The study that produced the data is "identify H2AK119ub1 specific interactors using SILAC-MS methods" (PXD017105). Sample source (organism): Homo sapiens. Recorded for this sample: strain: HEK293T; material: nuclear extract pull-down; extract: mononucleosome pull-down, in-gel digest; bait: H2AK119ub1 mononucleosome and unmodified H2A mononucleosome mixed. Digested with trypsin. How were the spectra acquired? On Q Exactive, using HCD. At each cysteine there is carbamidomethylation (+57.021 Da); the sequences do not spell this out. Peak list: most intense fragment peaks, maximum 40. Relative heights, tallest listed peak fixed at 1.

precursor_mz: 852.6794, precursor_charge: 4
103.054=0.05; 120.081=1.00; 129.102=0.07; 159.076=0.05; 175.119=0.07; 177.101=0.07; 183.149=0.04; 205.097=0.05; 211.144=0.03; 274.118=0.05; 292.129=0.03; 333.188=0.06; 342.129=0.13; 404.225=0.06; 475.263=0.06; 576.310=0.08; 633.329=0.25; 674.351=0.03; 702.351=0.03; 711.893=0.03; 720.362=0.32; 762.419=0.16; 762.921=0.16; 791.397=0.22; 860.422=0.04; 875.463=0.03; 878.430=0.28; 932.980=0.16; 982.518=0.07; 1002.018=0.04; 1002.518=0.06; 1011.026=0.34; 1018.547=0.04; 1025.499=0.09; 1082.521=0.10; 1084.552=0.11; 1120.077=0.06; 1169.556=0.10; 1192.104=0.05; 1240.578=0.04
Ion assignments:
ion	m/z
y1 +R	175.119
y3 +SA	333.188
y4 +A	404.225
y5 +A	475.263
y6 +T	576.310
y7 +G	633.329
y8 +S	720.362
y9 +A	791.397
y10 +S	878.430
y11 +F	1025.499
y12 +G	1082.521
y13 +S	1169.556
y14 +A	1240.578
b8	1018.547
b12 2+	711.893
b13 2+ +T	762.419
b15 2+ +PE	875.463
b16 2+ +D	932.980
b17 2+ +V	982.518
b18 2+ +G	1011.026
b18 3+	674.351
b19 2+ +F	1084.552
b20 2+ +A	1120.077
b22 2+ +SG	1192.104
y8-H2O	702.351
y10-H2O	860.422
b18-H2O 2+	1002.018
b18-NH3 2+	1002.518
AS internal	159.076
GF-CO internal	177.101
PI-CO internal	183.149
GF internal	205.097
PI internal	211.144
SGF-H2O internal	274.118
SGF internal	292.129
PED internal	342.129
immonium F	120.081
b13 2+ iso1	762.921
Putative peptide: KPIFDNFRPPPLTPEDVGFASGFSASGTAASAR (very high, 99%)
Formula: C154H231N41O47
Precursor mass error: -1.8 ppm
Share of listed intensity explained: 97%
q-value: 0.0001
Protein match: Histone-lysine N-methyltransferase 2A (KMT2A, Q03164)
Location: 645-677
Species: Homo sapiens
Observed mass: 3406.688 Da